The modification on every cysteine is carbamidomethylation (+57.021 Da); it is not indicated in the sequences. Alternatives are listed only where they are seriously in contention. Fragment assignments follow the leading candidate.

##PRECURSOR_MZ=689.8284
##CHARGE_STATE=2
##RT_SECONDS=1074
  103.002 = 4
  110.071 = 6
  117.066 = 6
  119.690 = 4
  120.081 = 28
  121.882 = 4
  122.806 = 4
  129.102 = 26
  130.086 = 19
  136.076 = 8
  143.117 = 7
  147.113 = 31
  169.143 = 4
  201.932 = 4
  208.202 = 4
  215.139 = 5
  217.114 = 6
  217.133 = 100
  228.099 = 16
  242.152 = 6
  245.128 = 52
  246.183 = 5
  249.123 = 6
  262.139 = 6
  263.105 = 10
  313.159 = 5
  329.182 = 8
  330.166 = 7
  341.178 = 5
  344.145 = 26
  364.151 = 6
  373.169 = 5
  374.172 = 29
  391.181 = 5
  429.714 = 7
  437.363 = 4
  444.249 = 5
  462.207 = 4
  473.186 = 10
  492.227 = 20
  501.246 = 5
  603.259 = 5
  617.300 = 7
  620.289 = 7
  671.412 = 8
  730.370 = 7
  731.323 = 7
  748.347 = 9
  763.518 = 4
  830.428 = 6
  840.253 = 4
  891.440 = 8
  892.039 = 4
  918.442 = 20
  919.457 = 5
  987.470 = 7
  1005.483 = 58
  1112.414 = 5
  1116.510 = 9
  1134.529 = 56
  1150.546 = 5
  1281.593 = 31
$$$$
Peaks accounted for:
a2: 217.133
y9: 1005.483
y10: 1134.529
b2: 245.128
y1: 147.113
y11: 1281.593
b3: 374.172
immonium F: 120.081
y1-H2O: 129.102
y8: 918.442
y4: 492.227
y1-NH3: 130.086
y10-H2O: 1116.510
y6: 748.347
y5: 620.289
y9-H2O: 987.470
y6-NH3: 731.323
y2: 262.139
int(LQ): 242.152
int(FES): 364.151
y5-NH3: 603.259
y3-H2O: 373.169
y3: 391.181
Proposed peptide: PFESGLQQTEDK
P(correct): 99%
Molecular formula: C59H91N15O23
Calculated mass: 1377.6412 Da
Error: +0.7 ppm
Backbone bonds with an ion: 10 of 11
Residues the ladder does not order: G5-L6

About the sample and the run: Peptides were produced with trypsin as the protease. Which instrument? Q Exactive.